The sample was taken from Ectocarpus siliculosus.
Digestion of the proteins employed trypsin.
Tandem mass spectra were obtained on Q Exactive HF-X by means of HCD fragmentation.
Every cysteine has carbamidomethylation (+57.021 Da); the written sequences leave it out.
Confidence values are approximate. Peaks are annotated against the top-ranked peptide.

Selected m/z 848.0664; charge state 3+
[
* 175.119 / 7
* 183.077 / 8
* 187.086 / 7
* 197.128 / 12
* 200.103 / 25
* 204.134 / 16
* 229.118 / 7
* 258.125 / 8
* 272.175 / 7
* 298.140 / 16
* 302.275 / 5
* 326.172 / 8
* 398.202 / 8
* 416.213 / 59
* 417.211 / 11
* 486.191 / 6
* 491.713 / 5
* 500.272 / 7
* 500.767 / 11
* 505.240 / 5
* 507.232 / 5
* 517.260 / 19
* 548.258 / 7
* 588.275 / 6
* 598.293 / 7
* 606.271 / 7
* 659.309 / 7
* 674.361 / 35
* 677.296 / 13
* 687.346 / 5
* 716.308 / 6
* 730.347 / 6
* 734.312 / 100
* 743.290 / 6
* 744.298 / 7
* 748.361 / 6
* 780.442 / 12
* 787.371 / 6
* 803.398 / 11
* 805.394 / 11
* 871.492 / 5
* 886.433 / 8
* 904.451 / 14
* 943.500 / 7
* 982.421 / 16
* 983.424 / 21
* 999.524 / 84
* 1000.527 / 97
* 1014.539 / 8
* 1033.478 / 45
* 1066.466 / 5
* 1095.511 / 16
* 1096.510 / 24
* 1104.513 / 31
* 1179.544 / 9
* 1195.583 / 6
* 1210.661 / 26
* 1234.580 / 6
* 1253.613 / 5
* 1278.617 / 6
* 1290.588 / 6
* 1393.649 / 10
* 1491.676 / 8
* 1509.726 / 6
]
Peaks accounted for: 204.134 (y2), 416.213 (y4), 517.260 (y5), 677.296 (y6), 734.312 (y7), 1033.478 (y9), 1104.513 (y10), 1290.588 (y11), 1491.676 (y14), 200.103 (b2), 505.240 (b5), 748.361 (b8), 904.451 (b10), 1195.583 (b13), 1509.726 (b16), 398.202 (y4-H2O), 716.308 (y7-H2O), 183.077 (b2-NH3), 588.275 (b6-H2O), 659.309 (b7-H2O), 730.347 (b8-H2O), 787.371 (b9-H2O), 886.433 (b10-H2O), 1234.580 (b14-H2O), 258.125 (WA internal)
Candidate peptides:
1) AQFGTTAAGVFGSGWAWLGCTPDGK: 99%
PTMs: only the fixed ones | Elemental formula: C115H164N30O34S | Monoisotopic mass: 2541.1747 Da | Precursor mass error: +1.1 ppm | Matched intensity: 43% | Backbone bonds with an ion: 14 of 24 | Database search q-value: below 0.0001 | Protein: Superoxide dismutase [Fe] (MSD, D7G8P0) | Organism: Ectocarpus siliculosus | Observed mass: 2541.177 Da | Stretches of unproven order: A1-Q2, F3-T5, T6-A8, G9-V10, G12-S13, W17-L18, P22-D23, G24-K25